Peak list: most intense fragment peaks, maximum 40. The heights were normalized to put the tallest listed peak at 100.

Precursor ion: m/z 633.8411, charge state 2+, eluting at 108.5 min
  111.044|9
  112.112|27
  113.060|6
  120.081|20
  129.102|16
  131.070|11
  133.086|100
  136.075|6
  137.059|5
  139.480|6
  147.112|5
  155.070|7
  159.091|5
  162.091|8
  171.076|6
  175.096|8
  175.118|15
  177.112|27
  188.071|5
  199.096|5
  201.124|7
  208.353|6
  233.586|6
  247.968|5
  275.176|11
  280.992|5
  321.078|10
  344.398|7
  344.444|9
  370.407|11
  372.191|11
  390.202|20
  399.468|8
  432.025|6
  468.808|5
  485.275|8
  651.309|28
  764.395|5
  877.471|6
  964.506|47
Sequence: [Delta:H(2)C(2)]-YLSLLPYTDR
Estimated confidence: 0.85
Monoisotopic mass: 1265.6656 Da; Error: +1.6 ppm; Share of listed intensity explained: 32%; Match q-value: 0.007; Protein match: Small ribosomal subunit protein bS18 (rpsR, P0A7T9); Residues the ladder does not order: Y1-L2, P6-D9
Assignments:
175.118,y1
651.309,y5
764.395,y6
877.471,y7
964.506,y8
390.202,b3
372.191,b3-H2O
485.275,b4-H2O
162.091,a1
275.176,a2
136.075,immonium Y

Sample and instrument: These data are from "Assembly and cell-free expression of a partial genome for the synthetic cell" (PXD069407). Sample details: material: cell-free expression reaction (PURE system); time: 16 h at 37 °C; extract: tryptic digest. The protease here was trypsin. MS/MS acquired on Q Exactive.